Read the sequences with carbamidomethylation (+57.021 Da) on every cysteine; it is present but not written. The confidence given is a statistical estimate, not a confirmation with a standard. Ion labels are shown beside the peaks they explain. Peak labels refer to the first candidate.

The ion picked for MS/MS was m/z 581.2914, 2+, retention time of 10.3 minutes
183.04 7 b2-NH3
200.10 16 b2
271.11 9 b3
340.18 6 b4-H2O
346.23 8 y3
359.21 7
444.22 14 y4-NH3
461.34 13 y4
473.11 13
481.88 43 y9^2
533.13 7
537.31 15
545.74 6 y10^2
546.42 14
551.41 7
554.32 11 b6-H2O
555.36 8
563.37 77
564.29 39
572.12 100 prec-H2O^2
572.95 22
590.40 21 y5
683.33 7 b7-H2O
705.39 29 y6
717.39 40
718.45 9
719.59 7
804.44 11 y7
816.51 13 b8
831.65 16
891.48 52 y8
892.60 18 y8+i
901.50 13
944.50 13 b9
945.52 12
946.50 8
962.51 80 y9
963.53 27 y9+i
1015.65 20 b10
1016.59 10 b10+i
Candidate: AQASVDEDKAK 99%
Molecular formula: C47H80N14O20
Matched intensity: 63%
Bonds covered: 10 of 10
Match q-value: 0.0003
Protein match: Signal recognition particle protein (ffh, P37105)
Residues: 308-318
Protein's organism: Bacillus subtilis
Measured neutral mass: 1160.568 Da

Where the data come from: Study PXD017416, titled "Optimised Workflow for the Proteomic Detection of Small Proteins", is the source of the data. Source species: Bacillus subtilis subsp. subtilis str. 168. Experimental condition: strain: 168 trp+; material: cells; extract: trypsin digest; method: LTQ Orbitrap Elite, CID. The protease here was trypsin. Precursors were fragmented using CID. Fragments were measured at unit resolution, so match them within 0.5 m/z.